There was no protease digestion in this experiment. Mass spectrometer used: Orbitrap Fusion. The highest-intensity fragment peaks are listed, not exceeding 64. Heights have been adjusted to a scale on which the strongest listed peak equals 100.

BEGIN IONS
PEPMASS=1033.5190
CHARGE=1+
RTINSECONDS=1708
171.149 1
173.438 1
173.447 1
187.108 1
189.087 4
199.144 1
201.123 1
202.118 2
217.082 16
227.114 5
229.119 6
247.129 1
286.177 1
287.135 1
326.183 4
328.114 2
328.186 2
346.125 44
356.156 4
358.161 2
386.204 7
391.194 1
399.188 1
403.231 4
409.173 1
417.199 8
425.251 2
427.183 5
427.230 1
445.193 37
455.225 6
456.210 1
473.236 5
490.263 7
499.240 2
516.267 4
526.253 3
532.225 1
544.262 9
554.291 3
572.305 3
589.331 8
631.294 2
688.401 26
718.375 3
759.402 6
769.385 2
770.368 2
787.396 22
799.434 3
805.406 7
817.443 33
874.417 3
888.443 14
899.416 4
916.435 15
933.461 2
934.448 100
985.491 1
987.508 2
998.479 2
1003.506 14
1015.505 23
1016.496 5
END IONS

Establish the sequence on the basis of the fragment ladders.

Converting the precursor at m/z 1033.5190 (1+) to neutral mass gives 1032.512 Da.

We read the y series from the C-terminus, starting from water plus a proton (19.018):
y2 247.129: +228.111 = possibly D + L/I, or E + V, or M + P (order not shown)
y3 403.231: +156.102 = R
y4 490.263: +87.032 = S
y5 589.331: +99.068 = V
y6 688.401: +99.070 = V
y7 817.443: +129.042 = E
End of the y ladder to MH+: 216.08 = possibly C + L/I, or D + T, or E + S (order not shown)

The b-ion series, read from the N-terminus, with a start of 1.007 (one proton):
b2 217.082: +216.075 = possibly C + L/I, or D + T, or E + S (order not shown)
b3 346.125: +129.043 = E
b4 445.193: +99.068 = V
b5 544.262: +99.069 = V
b6 631.294: +87.032 = S
b7 787.396: +156.102 = R
b8 916.435: +129.039 = E
Remaining mass between the last b ion and MH+ - H2O: 99.07 = V

These singly charged ions give only part of the sequence: [gap 216.075]EVVSREV.

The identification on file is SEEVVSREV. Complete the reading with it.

216.075: SE, 216.075 by calculation
The whole peptide comes to 1032.509 Da, against 1032.512 measured.

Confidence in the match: 0.99
Peak labels:
171.149 → internal VV-CO
187.108 → internal VS
189.087 → a2
199.144 → internal VV
217.082 → b2
229.119 → y2-H2O
247.129 → y2
286.177 → internal VVS
328.186 → internal EVV
346.125 → b3
358.161 → internal EEV
403.231 → y3
417.199 → a4
427.183 → b4-H2O
445.193 → b4
473.236 → y4-NH3
490.263 → y4
516.267 → a5
526.253 → b5-H2O
544.262 → b5
572.305 → y5-NH3
589.331 → y5
631.294 → b6
688.401 → y6
759.402 → a7
769.385 → b7-H2O
770.368 → b7-NH3
787.396 → b7
799.434 → y7-H2O
817.443 → y7
888.443 → a8
899.416 → b8-NH3
916.435 → b8
1015.505 → precursor-H2O
1016.496 → precursor-NH3